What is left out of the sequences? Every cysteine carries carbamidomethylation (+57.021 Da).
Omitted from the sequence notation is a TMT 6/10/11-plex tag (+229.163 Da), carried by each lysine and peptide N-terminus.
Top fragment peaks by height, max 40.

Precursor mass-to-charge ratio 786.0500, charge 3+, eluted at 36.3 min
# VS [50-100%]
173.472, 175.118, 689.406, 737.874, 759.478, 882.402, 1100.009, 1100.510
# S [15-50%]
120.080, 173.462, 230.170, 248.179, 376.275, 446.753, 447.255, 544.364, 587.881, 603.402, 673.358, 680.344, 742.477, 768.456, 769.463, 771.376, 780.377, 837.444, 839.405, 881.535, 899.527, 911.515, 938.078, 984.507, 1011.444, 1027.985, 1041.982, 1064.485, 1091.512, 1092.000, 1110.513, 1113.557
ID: no reliable match

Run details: The sample comes from Thermochaetoides thermophila. The sample: strain: CGMCC 3.17990; material: mycelium; medium: CCM medium; time: 3 days growth; temperature: 30, 50 and 55 °C mixed in one TMT set; fraction: 7. Proteins were cut into peptides with trypsin. Note that the data were acquired on Q Exactive Plus with HCD fragmentation.